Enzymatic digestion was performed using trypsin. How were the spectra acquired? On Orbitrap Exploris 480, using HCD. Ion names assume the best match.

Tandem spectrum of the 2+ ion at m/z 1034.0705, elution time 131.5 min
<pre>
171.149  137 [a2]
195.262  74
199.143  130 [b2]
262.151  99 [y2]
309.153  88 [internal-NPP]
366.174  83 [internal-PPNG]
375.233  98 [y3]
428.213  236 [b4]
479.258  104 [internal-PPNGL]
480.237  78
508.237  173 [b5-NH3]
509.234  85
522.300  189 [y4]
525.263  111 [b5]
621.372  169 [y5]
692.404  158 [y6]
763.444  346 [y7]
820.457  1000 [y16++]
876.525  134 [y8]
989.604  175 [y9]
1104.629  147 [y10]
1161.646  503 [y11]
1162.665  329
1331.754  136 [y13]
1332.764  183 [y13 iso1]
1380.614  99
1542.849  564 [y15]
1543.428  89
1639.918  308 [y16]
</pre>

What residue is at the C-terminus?
R (arginine).

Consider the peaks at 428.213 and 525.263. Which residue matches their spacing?
Between the peaks lies a gap of 97.050, matching proline (P), for which the residue mass is 97.053.

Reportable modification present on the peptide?
No, none.

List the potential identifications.
1. VVDNPPNGLGDLIAAVFLSR	99%